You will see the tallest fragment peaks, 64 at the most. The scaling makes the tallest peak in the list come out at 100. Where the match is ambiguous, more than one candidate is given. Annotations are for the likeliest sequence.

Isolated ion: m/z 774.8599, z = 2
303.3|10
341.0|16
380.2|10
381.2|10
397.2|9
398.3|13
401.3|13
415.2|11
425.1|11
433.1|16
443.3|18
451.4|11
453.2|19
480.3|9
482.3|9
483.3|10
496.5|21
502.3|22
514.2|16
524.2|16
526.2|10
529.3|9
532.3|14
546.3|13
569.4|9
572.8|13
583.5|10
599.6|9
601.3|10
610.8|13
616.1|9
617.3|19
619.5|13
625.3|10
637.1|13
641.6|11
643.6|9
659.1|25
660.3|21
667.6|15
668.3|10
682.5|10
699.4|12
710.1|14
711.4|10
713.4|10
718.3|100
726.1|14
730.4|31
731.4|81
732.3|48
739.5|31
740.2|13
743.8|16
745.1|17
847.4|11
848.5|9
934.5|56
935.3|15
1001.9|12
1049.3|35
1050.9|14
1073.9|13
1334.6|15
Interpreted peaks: y2 at 303.3 | b5-H2O at 482.3 | y4 at 502.3 | y5 at 617.3 | y6 at 718.3 | y7 at 847.4 | y8 at 934.5 | y9 at 1049.3 | y12 at 1334.6
Candidate sequences:
1) ITDGLDSETDQAQR - very high
PTMs: none
Elemental formula: C61H101N19O28
Theoretical neutral mass: 1547.7063 Da
Precursor mass error: -0.7 ppm
Explained intensity: 25%
Bonds covered: 8 of 13
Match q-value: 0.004
Observed mass: 1547.705 Da
Order not shown by the fragments: I1-T2, D3-L5, Q11-A12, Q13-R14

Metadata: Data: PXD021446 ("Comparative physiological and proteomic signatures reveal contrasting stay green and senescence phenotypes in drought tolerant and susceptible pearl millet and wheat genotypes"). Species in the dataset: Triticum aestivum and [Pennisetum] glaucum subsp. monodii. Experimental condition: extract: total protein, SDS-PAGE pre-fractionated, in-gel tryptic digest. Digestion was done with trypsin. Fragmentation by CID; spectra measured on LTQ Orbitrap Elite. MS2 resolution: low (0.5 m/z tolerance).